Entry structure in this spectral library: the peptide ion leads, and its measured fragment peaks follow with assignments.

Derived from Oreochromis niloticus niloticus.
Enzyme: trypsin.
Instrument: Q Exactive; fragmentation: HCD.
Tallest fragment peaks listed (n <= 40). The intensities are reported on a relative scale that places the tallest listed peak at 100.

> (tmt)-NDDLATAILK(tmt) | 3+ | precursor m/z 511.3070
110.071 53; 120.081 50; 136.076 32; 145.097 8 "int. AT-CO"; 146.060 25; 155.081 16 "int. AT-H2O"
156.077 11; 157.133 8; 159.092 13; 173.092 8 "int. AT"; 174.055 43; 175.119 9
202.050 9; 212.102 7; 230.170 65 "whole tag"; 248.180 43; 344.212 7 "b1"; 376.275 100 "y1"
388.238 14; 421.216 13; 433.297 23; 442.737 12; 459.240 7 "b2"; 463.308 7
489.359 79 "y2"; 501.324 7; 507.316 7; 547.343 7; 574.267 65 "b3"; 591.366 10
602.444 21 "y3"; 641.419 12; 671.389 7; 673.478 7 "y4"; 687.350 37 "b4"; 689.404 7
758.389 21 "b5"; 841.426 19 "b6-H2O"; 859.435 9 "b6"; 930.471 9 "b7"
Confidence in the match: confident, 99%

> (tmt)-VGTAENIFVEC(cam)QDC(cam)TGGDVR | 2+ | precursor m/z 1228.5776
109.957 3; 116.071 3; 136.564 3; 138.055 15; 144.066 3; 168.066 3
175.119 18 "y1"; 204.087 3; 230.170 40 "whole tag"; 274.092 4; 274.188 100 "y2"; 301.245 17 "a1"
329.239 22 "b1"; 366.139 3; 386.262 12 "b2"; 487.309 13 "b3"; 538.125 3; 558.345 3 "b4"
687.387 14 "b5"; 735.602 3; 764.338 22 "y7"; 773.434 3 "a6"; 787.728 3; 801.433 19 "b6"
886.513 3; 914.515 13 "b7"; 940.738 3; 943.109 3; 1052.437 3; 1061.584 12 "b8"
1167.452 8 "y10"; 1219.562 4 "precursor-H2O++"; 1220.558 9; 1283.732 3; 1289.695 5 "b10"; 1296.497 4 "y11"
1395.574 3 "y12"; 1542.625 4 "y13"; 1728.750 3; 2100.855 3
Confidence in the match: confident, 99%